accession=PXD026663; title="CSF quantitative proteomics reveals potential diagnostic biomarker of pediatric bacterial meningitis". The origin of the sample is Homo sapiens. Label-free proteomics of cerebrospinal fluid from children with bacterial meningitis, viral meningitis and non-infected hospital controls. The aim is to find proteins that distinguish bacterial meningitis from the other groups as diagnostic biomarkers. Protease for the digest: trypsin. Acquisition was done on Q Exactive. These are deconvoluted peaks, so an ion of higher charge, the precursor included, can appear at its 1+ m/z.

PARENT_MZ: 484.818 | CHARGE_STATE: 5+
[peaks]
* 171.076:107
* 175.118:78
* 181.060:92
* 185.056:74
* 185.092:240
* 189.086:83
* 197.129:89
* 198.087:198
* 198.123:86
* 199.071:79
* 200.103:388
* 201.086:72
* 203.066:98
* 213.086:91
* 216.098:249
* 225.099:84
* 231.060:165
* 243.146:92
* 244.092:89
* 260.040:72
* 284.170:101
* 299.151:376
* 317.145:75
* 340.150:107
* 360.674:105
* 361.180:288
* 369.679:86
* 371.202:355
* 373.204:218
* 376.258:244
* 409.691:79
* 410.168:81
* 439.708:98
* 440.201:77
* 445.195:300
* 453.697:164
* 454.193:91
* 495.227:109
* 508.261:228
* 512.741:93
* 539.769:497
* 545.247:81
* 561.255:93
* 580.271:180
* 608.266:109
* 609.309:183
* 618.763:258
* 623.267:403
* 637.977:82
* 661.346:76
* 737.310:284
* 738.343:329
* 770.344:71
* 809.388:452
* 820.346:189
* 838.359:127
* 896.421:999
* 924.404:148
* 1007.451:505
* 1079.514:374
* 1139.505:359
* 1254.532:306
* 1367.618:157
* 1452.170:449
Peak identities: y2 at 284.170 | y3 at 371.202 | y4 at 508.261 | y5 at 609.309 | y6++ at 369.679 | y7 at 809.388 | y8 at 896.421 | y9++ at 512.741 | y10 at 1139.505 | y11 at 1254.532 | y12 at 1367.618 | b2 at 243.146 | b5 at 608.266 | b6 at 737.310 | b7 at 838.359 | y6-H2O++ at 360.674 | y8-H2O++ at 439.708 | y8-NH3++ at 440.201 | y9-NH3 at 1007.451 | y10-H2O++ at 561.255 | y11-H2O++ at 618.763 | b3-NH3++ at 171.076 | b7-H2O at 820.346 | b8-H2O++ at 454.193 | a5 at 580.271 | int DS-H2O at 185.056 | int TS at 189.086 | int SQ-H2O at 198.087 | int AE at 201.086 | int DS at 203.066 | int SQ at 216.098 | int HS at 225.099 | int DD at 231.060 | int DQ at 244.092 | int TSQ at 317.145
Assignment: GK[Carbamidomethyl]DSYETSQLDDQSAETHSHK
Match confidence: possible, 45%
Other contenders: [Carbamidomethyl]-GKDSYETSQLDDQSAETHSHK [unlikely, 20%]
Precursor neutral mass: 2419.054 Da